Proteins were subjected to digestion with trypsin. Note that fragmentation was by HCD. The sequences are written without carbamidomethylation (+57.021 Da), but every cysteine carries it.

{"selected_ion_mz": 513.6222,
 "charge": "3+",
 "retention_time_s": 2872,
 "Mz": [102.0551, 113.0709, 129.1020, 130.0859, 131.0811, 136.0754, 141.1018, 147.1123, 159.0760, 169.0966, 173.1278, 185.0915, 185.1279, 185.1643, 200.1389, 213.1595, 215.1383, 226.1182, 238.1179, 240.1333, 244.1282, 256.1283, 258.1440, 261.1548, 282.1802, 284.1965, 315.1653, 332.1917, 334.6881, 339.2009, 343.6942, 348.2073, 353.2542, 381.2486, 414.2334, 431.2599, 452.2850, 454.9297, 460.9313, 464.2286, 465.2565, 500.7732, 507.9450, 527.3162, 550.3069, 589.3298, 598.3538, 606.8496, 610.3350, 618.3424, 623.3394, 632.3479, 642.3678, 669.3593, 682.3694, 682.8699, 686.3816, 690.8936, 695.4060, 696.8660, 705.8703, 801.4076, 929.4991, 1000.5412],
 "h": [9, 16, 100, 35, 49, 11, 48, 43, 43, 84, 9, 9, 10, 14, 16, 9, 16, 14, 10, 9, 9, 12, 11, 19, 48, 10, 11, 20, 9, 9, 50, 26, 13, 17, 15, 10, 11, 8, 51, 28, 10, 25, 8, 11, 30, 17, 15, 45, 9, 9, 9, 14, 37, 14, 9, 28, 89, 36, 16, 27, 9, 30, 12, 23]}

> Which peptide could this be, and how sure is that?
ASPALVAKDPGTVANK
Assignment confidence: high

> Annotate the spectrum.
- 129.10: y1-H2O
- 686.38: y7
- 169.10: internal-PA
- 460.93: y14^3
- 343.69: y7^2
- 131.08: y2^2
- 141.10: internal-PA-CO
- 282.18: internal-PAL
- 606.85: y12^2
- 147.11: y1
- 159.08: b2
- 642.37: y13^2
- 690.89: y14^2
- 130.09: y1-NH3
- 801.41: y8
- 550.31: y11^2
- 500.77: y10^2
- 1000.54: y10
- 332.19: y3
- 261.15: y2
- 381.25: internal-PALV
- 589.33: y6
- 200.14: internal-AK
- 414.23: y4-NH3
- 669.36: y7-NH3
- 185.16: internal-LV-CO
- 256.13: b3
- 929.50: y9
- 452.29: internal-PALVA
- 315.17: y3-NH3
- 258.14: y5-NH3^2
- 465.26: y9^2
- 431.26: y4
- 284.20: internal-ALV
- 185.13: internal-AL
- 238.12: b3-H2O
- 213.16: internal-LV
- 185.09: internal-SP
- 334.69: y7-H2O^2
- 244.13: y2-NH3
- 507.95: precursor-NH3^3